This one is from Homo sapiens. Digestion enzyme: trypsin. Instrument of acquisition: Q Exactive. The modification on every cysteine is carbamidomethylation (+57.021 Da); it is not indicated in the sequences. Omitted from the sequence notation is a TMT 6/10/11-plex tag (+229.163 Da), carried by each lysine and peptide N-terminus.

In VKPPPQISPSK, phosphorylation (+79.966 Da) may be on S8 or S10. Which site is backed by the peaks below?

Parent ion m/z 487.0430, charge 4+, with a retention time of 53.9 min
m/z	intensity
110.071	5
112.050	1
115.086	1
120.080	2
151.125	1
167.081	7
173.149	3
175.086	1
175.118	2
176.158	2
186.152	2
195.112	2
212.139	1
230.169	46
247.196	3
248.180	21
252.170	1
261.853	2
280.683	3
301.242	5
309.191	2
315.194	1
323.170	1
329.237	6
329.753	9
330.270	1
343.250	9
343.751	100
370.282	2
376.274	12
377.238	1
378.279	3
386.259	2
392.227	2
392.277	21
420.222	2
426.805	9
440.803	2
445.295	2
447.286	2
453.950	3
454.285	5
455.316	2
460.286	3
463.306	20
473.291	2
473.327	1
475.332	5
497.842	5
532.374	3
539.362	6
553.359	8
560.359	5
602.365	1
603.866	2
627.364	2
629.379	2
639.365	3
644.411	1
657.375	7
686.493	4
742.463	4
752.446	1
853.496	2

Modification at S8 explains y3(2+) at 280.683, y2 at 463.306 and y3 at 560.359; modification at S10 does not. Localized to S8: VKPPPQIS(ph)PSK.

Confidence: 0.99
Matched peaks:
mz,ion
376.274,y1
463.306,y2
560.359,y3
280.683,y3(2+)
329.237,b1
686.493,b2
343.751,b2(2+)
392.277,b3(2+)
440.803,b4(2+)
553.359,b6(2+)
445.295,y2-18
629.379,y4-98
315.194,y4-98(2+)
742.463,y5-98
644.411,b8-98(2+)
301.242,a1
195.112,int PP
323.170,int PPQ
420.222,int PPPQ
455.316,int KP
230.169,cleaved tag